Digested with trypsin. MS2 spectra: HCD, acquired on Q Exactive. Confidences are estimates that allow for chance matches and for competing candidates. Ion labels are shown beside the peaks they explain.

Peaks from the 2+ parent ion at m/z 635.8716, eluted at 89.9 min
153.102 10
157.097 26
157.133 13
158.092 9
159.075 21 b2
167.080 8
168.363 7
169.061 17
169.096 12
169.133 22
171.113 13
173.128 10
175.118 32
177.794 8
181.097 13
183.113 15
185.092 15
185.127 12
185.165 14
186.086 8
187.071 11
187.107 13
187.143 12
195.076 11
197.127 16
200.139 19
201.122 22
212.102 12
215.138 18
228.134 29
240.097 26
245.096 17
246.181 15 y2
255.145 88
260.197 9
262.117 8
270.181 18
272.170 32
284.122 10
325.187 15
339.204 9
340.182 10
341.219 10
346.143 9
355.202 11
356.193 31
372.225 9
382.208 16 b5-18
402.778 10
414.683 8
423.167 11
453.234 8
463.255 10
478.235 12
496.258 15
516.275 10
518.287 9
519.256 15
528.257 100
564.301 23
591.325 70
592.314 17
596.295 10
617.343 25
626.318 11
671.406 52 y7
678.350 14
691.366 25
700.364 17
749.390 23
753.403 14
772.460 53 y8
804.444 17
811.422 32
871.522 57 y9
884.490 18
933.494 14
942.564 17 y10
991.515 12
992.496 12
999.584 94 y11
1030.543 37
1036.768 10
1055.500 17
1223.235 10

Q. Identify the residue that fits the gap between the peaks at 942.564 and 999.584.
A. The gap comes to 57.020. The residue that fits is glycine (G), residue mass 57.021.

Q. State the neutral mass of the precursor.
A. 1269.729 Da, obtained as 2 × (m/z − 1.00728).

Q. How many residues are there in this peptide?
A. 14 residues long.

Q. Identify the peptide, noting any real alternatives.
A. TGIGAVTPLGTGVK (confident, 99%)

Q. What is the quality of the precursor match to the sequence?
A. Theoretical m/z 635.8719; mass error -0.5 ppm.

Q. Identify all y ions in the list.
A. y2, y7, y8, y9, y10 and y11.

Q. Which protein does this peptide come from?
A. 3-oxoacyl-[acyl-carrier-protein] synthase 2 (fabF, O67612), residues 8 to 21.

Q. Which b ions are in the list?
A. b2.